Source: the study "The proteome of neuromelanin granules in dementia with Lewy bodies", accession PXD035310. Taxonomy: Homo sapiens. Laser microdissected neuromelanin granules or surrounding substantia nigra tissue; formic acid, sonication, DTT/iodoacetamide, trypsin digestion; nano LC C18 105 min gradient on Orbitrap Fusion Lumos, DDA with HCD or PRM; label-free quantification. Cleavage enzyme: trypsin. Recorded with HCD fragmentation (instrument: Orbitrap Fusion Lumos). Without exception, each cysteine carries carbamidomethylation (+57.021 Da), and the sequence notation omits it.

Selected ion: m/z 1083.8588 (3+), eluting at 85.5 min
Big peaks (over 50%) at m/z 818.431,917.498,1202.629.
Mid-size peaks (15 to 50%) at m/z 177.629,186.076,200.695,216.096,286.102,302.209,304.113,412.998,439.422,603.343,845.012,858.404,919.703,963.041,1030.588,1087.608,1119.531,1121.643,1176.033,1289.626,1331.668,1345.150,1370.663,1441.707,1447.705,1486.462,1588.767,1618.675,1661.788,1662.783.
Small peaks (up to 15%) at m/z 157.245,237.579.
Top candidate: SESLQQNLLHGYAFSQDEN(deam)GIVSQSEVIR [fairly high]
Molecular formula: C139H217N39O51
Error: -1.2 ppm
Share of listed intensity explained: 60%
Bond coverage: 11 of 28
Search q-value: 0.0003
Organism: Homo sapiens
Neutral mass: 3248.555 Da
Fragment ions:
internal SQ 216.096
b3-H2O 286.102
b3 304.113
y5 603.343
y7 818.431
y8 917.498
y9 1030.588
y10 1087.608
y11 1202.629
y12 1331.668
b12 1370.663
b13 1441.707
b14 1588.767
y15 1661.788
y15 13C 1662.783